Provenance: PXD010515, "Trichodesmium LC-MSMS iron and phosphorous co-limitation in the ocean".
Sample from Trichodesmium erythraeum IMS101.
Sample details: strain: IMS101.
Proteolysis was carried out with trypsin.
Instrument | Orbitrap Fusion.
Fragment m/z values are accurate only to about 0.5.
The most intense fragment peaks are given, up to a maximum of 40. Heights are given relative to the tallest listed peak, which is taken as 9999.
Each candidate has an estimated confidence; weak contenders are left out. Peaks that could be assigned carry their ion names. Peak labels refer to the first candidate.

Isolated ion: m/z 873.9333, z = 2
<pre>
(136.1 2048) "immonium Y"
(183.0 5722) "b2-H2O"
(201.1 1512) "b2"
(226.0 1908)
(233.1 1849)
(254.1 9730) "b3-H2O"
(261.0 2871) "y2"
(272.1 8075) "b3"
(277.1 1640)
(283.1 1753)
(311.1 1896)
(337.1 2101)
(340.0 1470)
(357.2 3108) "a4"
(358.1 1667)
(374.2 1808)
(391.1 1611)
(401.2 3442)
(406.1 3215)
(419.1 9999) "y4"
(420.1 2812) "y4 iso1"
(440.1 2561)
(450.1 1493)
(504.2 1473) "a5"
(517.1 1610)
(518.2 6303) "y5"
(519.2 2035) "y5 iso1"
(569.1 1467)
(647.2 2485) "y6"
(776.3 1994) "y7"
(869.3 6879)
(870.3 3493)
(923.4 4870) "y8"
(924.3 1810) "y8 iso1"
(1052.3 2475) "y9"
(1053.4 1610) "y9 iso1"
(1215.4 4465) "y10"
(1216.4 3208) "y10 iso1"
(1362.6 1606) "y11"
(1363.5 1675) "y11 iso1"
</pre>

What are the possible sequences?
ISALFYEFEEVGTNK (confident, 99%)

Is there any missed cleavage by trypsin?
None present.

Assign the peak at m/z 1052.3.
At m/z 1052.3: y9, corresponding to the last 9 residues (EFEEVGTNK), charge 1+.

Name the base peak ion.
The peak at m/z 419.1 comes from y4, that is, the last 4 residues (GTNK), charge 1+.

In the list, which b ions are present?
b2 and b3.